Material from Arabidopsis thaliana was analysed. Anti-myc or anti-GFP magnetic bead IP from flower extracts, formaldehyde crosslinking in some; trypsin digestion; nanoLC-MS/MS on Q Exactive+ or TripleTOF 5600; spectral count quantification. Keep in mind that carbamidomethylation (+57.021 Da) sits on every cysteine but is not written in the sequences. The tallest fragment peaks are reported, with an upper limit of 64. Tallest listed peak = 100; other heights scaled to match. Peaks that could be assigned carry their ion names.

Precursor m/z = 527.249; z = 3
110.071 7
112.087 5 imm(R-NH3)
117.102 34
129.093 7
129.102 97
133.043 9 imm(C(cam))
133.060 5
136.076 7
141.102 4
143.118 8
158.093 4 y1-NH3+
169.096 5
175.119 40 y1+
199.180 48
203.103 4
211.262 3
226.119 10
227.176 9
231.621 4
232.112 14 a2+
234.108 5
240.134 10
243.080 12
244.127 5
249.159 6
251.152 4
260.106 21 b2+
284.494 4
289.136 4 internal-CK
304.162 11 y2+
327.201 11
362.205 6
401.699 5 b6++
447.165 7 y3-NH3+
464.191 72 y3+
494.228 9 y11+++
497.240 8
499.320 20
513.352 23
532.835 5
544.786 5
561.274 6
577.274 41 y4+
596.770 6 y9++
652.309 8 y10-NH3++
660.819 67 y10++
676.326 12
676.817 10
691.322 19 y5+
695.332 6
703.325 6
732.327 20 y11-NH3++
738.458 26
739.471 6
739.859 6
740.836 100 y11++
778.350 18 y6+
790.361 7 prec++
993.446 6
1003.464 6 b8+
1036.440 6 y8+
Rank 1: VCKREESNLCER
Match confidence: 99%
Monoisotopic mass: 1578.7243 Da; Cleavages seen: 10 of 11; Protein: Alcohol dehydrogenase-like 3 (At1g32780, A1L4Y2); Location: 106-117; Organism: Arabidopsis thaliana; Precursor neutral mass: 1578.725 Da; Stretches of unproven order: none